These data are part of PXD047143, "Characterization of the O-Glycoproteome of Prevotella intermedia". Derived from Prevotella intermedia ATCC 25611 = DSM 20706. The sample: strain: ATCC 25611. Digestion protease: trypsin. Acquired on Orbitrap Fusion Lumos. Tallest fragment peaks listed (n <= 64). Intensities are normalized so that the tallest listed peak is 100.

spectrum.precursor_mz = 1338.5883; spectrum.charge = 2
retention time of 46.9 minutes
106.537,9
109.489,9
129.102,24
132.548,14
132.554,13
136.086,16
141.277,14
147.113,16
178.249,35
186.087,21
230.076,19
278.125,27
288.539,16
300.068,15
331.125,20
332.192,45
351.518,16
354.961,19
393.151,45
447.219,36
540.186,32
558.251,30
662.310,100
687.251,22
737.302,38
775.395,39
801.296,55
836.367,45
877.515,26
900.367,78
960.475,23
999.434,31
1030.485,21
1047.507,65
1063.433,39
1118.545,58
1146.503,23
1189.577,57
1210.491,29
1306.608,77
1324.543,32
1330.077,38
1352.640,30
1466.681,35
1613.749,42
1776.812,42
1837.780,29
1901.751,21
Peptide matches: {"[+26.0157]-HNDM[+15.9949]FNVYFNYAASGQISQDANK": "fairly high"}
Modifications: an acetaldehyde adduct on the N-terminus and oxidation on M4
Monoisotopic mass: 2675.1711 Da
Bonds covered: 18 of 22
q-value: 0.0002
Fragment ions: 147.113 [y1]; 332.192 [y3]; 447.219 [y4]; 662.310 [y6]; 775.395 [y7]; 960.475 [y9]; 1047.507 [y10]; 1118.545 [y11]; 1189.577 [y12]; 1352.640 [y13]; 1466.681 [y14]; 1613.749 [y15]; 1776.812 [y16]; 278.125 [b2]; 393.151 [b3]; 540.186 [b4]; 687.251 [b5]; 801.296 [b6]; 900.367 [b7]; 1063.433 [b8]; 1210.491 [b9]; 1324.543 [b10]; 129.102 [y1-H2O]; 558.251 [y5-NH3]; 1030.485 [y10-NH3]; 737.302 [b6-CH4SO]; 836.367 [b7-CH4SO]; 1146.503 [b9-CH4SO]; 1837.780 [b16-CH4SO]; 999.434 [b17-NH3++]; 136.086 [a1]; 1330.077 [precursor-NH3++]; 186.087 [internal GQ]; 230.076 [internal ND]; 331.125 [internal SQD]